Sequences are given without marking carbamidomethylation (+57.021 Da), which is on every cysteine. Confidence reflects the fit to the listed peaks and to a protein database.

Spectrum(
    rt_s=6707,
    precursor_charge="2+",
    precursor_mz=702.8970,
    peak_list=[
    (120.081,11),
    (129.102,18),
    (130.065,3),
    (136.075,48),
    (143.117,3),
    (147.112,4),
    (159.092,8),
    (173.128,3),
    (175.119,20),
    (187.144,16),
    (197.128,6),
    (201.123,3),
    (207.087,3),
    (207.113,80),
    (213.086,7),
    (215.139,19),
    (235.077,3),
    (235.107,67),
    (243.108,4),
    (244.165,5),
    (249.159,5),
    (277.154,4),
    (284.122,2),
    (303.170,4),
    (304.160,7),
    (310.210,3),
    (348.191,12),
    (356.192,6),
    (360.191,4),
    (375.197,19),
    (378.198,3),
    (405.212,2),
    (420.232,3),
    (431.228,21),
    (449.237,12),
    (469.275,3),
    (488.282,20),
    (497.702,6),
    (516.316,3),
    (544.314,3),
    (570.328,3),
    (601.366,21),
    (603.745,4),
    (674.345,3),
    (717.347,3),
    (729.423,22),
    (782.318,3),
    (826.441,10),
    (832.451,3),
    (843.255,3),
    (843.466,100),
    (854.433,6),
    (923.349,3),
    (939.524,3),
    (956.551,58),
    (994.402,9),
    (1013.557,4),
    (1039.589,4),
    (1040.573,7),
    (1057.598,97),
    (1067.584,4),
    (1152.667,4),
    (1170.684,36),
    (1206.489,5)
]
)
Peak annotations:
175.119 → y1 +R
304.160 → y2 +E
375.197 → y3 +A
488.282 → y4 +L
601.366 → y5 +L
729.423 → y6 +Q
843.466 → y7 +N
956.551 → y8 +I
1057.598 → y9 +T
1170.684 → y10 +L
235.107 → b2 +AY
348.191 → b3 +L
449.237 → b4 +T
826.441 → y7-NH3
939.524 → y8-NH3
1039.589 → y9-H2O
1040.573 → y9-NH3
1152.667 → y10-H2O
431.228 → b4-H2O
544.314 → b5-H2O
1013.557 → b9-NH3
207.113 → a2
187.144 → internal LT-CO
197.128 → internal LT-H2O
215.139 → internal LT
243.108 → internal NQ
249.159 → internal YL-CO
277.154 → internal YL
356.192 → internal INQ
469.275 → internal INQL
136.075 → immonium Y
Candidates, best first:
  AYLTINQLLAER, probability 0.99
Elemental formula: C63H105N17O19
Bond coverage: 10 of 11
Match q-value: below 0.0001
Protein: Inter-alpha-trypsin inhibitor heavy chain H2 (ITIH2, P19823)
Taxon: Homo sapiens

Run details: Species sampled: Homo sapiens. Experimental condition: material: L-PRF conditioned medium; extract: conditioned medium, 3 kDa ultrafiltration. Cleavage enzyme: trypsin. The fragmentation method was HCD, and the measurements were made on LTQ Orbitrap Elite.